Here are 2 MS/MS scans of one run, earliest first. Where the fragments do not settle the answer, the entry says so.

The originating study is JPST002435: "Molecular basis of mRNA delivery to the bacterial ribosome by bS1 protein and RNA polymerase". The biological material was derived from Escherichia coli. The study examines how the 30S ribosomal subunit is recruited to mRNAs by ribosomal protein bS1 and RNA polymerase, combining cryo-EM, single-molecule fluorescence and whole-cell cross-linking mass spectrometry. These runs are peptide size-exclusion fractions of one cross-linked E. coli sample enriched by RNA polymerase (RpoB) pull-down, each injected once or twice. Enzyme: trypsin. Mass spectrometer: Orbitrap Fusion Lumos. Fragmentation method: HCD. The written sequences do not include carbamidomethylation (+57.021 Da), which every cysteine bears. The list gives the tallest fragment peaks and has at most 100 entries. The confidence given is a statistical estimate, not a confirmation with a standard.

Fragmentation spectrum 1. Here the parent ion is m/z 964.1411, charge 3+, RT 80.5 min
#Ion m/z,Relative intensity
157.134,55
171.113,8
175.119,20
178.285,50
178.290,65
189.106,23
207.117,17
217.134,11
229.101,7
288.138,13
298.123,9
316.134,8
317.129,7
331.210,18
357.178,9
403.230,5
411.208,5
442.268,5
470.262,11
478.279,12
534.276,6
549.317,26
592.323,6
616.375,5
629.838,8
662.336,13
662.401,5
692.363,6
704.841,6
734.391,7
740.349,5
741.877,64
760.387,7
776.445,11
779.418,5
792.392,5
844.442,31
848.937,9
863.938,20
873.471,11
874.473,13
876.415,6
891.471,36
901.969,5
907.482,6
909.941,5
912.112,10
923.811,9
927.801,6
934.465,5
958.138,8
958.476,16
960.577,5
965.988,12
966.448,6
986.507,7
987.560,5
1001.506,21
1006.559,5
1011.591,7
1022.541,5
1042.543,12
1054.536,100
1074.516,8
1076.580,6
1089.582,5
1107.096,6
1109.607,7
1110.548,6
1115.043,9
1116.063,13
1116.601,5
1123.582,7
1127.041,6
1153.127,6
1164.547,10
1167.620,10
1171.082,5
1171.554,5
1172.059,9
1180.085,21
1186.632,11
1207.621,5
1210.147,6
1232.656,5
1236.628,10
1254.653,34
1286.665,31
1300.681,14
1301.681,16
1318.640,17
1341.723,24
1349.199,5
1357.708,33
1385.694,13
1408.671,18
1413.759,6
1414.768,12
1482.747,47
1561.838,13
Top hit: no peptide assigned

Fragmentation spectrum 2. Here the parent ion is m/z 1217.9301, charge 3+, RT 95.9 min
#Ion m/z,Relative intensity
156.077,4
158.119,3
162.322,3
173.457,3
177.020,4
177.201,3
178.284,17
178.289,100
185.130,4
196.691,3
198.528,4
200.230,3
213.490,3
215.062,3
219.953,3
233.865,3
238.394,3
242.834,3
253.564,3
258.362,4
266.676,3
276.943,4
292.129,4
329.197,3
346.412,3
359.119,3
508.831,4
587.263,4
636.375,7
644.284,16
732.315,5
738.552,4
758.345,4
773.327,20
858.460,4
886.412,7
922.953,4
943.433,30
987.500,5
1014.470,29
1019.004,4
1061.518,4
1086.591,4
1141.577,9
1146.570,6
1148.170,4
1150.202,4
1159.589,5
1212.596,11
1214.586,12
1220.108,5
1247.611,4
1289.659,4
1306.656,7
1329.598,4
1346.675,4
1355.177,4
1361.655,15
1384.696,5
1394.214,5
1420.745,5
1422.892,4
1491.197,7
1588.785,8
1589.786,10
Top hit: not identified